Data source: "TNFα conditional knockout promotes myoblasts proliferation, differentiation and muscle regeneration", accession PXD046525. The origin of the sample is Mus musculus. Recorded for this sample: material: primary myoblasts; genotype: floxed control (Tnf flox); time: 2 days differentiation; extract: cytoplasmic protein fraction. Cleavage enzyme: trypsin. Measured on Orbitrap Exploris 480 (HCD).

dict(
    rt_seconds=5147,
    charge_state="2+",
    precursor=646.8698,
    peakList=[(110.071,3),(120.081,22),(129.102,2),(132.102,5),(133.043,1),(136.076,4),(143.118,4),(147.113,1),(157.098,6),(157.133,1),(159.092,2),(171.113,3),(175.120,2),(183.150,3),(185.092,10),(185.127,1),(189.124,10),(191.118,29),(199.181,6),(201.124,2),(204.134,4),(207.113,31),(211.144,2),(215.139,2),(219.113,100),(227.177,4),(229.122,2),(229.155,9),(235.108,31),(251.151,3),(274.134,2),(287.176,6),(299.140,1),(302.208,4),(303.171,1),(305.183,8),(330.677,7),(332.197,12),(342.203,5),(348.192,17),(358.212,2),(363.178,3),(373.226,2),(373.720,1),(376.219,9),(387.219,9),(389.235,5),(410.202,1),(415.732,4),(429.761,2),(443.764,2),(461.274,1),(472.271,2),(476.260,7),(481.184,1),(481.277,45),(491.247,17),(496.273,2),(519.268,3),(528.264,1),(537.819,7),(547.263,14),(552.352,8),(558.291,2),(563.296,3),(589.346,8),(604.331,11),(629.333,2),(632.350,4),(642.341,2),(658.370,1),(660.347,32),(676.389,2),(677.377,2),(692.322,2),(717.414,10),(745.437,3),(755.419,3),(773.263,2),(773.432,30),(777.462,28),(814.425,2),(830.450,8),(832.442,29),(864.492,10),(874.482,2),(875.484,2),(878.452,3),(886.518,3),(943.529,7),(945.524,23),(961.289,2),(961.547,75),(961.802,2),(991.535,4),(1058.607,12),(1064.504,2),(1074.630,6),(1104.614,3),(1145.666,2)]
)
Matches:
  FALPSPQHILGL [high, 99%]
Mods: none; Theoretical neutral mass: 1291.7289 Da; Precursor error: -2.9 ppm; Intensity explained: 58%; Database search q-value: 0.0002; Protein: NADH-cytochrome b5 reductase 3 (Cyb5r3, Q9DCN2); Organism: Mus musculus; Measured neutral mass: 1291.725 Da; Stretches of unproven order: P6-Q7
Ion assignments: b2 219.11; y9 961.55; y9++ 481.28; internal PSPQHI 660.35; a2 191.12; y7 777.46; F immonium 120.08; internal PSPQH 547.26; b3 332.20; internal PS 185.09; y2 189.12; y8 864.49; y5 552.35; internal PQHIL 589.35; y10++ 537.82; y9-H2O 943.53; internal PQHI 476.26; internal IL-CO 199.18; internal PS-CO 157.10; y10 1074.63; y7++ 389.24; y1 132.10; b9 991.54; y3 302.21; internal IL 227.18; internal PQH 363.18; b8 878.45; b10 1104.61; y2-H2O 171.11; internal LP-CO 183.15; H immonium 110.07; internal HI 251.15; y9-H2O++ 472.27; internal LP 211.14; y11 1145.67; b9++ 496.27; internal AL-CO 157.13; internal AL 185.13; internal PSPQ 410.20